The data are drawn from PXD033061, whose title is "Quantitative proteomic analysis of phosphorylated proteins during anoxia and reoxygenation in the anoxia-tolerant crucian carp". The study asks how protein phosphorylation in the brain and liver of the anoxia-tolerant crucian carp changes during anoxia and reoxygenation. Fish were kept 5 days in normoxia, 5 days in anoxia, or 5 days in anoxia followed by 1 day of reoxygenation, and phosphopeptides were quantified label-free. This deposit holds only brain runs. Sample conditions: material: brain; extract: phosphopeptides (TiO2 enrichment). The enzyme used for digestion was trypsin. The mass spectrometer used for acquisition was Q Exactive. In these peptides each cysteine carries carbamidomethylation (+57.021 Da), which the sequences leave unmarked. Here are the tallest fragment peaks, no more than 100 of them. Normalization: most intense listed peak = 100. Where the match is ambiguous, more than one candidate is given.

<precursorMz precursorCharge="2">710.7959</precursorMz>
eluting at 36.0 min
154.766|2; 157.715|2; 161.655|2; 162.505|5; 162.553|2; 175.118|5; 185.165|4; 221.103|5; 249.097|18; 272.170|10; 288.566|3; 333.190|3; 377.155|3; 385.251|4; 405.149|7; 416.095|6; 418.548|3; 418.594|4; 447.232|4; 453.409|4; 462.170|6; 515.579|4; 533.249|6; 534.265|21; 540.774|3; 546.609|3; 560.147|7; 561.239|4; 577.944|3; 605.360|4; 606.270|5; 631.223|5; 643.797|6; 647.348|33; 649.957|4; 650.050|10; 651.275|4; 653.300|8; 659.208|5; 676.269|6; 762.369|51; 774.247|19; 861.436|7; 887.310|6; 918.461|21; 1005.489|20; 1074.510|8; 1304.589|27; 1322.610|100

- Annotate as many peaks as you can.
  762.369 [y(7)]; 647.348 [y(6)]; 534.265 [y(5)]; 918.461 [y(9)]; 1005.489 [y(10)]; 774.247 [b(7)]; 249.097 [b(2)]; 1074.510 [y(11)-H3PO4]; 861.436 [y(8)]; 405.149 [b(4)-H3PO4]; 560.147 [b(5)]; 416.095 [b(3)]; 462.170 [b(5)-H3PO4]; 676.269 [b(7)-H3PO4]; 175.118 [y(1)]; 659.208 [b(6)]; 221.103 [a(2)]; 631.223 [a(6)]; 561.239 [b(6)-H3PO4]; 447.232 [y(4)]; 333.190 [y(3)]

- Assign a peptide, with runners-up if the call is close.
  [-17.0265]-QHS[+79.9663]SGVDLSNSAR - 0.99